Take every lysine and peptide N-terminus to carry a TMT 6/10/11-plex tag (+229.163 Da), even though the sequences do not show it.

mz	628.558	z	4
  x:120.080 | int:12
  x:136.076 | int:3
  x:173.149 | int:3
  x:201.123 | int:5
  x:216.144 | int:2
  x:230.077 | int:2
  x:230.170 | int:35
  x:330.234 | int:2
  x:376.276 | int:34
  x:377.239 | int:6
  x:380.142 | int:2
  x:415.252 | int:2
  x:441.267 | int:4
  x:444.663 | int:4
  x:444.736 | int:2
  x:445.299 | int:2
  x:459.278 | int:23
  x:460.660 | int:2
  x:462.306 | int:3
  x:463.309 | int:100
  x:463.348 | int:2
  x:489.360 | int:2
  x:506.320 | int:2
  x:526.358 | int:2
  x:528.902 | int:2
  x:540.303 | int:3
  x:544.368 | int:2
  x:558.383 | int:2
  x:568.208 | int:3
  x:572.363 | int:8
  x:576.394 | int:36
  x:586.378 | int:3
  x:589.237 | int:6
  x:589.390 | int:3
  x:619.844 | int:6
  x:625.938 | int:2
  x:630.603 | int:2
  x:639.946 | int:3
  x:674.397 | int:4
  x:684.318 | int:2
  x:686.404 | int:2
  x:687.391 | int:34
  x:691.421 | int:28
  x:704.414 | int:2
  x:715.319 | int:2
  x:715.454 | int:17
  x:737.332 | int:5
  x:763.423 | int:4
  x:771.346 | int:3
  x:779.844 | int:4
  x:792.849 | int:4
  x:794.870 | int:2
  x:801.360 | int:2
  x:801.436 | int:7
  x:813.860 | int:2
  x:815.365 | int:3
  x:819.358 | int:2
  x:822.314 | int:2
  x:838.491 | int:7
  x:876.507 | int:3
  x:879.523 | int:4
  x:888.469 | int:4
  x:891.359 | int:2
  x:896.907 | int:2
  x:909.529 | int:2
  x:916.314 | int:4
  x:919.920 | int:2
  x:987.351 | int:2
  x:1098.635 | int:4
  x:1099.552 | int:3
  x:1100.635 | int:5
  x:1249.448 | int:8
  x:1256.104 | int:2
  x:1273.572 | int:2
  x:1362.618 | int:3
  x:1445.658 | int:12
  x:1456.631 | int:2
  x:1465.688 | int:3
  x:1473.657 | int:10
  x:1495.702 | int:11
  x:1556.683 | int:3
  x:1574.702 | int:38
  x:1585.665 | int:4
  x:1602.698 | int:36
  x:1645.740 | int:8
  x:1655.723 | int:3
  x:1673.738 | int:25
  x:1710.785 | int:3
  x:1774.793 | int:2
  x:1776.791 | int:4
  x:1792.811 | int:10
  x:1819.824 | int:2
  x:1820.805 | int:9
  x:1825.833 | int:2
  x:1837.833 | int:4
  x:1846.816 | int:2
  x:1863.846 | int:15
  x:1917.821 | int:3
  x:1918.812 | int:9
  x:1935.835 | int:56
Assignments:
376.276: y1
463.309: y2
576.394: y3
691.421: y4
838.491: y5
909.529: y6
684.318: y9^2+
1495.702: y11
1710.785: y13
459.278: b2
572.363: b3
687.391: b4
801.436: b5
888.469: b6
1602.698: b12
1673.738: b13
1820.805: b14
1935.835: b15
445.299: y2-H2O
558.383: y3-H2O
674.397: y4-NH3
441.267: b2-H2O
1585.665: b12-NH3
1655.723: b13-H2O
1917.821: b15-H2O
1918.812: b15-NH3
330.234: a1
544.368: a3
1574.702: a12
1645.740: a13
1792.811: a14
201.123: internal IS
230.077: internal DN
120.080: imm(F)
136.076: imm(Y)
230.170: intact tag
Candidates:
- QTIDNSQGAYQEAFDISK and a calcium ion in place of two protons (+37.947 Da), position not fixed by the fragments (0.90)
Neutral mass: 2510.203 Da

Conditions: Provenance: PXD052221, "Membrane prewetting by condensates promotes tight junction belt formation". Species of origin: Canis lupus familiaris. Conditions of this sample: strain: MDCK-II. The proteins were cleaved with trypsin. The mass spectrometer was Orbitrap Fusion Lumos.